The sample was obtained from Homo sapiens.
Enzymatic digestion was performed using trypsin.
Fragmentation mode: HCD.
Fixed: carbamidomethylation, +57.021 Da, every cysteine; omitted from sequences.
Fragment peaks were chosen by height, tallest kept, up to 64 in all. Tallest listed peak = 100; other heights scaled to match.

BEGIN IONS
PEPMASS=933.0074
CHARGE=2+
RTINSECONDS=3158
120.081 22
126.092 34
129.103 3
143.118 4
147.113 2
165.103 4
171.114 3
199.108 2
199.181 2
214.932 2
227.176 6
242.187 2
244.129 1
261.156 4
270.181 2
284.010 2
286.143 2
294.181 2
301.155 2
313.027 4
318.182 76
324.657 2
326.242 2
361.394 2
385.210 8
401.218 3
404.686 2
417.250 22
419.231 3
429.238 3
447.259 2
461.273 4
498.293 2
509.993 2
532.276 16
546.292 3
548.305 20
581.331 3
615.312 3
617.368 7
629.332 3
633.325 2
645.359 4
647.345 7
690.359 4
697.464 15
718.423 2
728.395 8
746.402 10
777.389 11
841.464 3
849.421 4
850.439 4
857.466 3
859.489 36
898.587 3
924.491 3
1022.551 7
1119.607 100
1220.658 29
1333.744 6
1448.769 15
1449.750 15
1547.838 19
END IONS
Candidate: (ac)-FKVDLTPYPTISSINK [98%]
PTMs: acetylation on the N-terminus
Elemental formula: C87H137N19O26
Precursor error: +1.1 ppm
Share of listed intensity explained: 70%
Order not fixed by the main ion series: F1-K2, P9-I11, S13-I14
What each peak is:
- Imm-F, 120.081
- y1-H2O+, 129.103
- y1+, 147.113
- internal-TP-CO, 171.114
- internal-TP, 199.108
- y2-NH3+, 244.129
- y2+, 261.156
- b2-NH3+, 301.155
- b2+, 318.182
- b3+, 417.250
- internal-VDLT, 429.238
- y4+, 461.273
- b4+, 532.276
- y5+, 548.305
- a5+, 617.368
- b5+, 645.359
- b6-H2O+, 728.395
- b6+, 746.402
- y8+, 859.489
- parent-NH3++, 924.491
- y9+, 1022.551
- y10+, 1119.607
- y11+, 1220.658
- y12+, 1333.744
- y13+, 1448.769
- y14+, 1547.838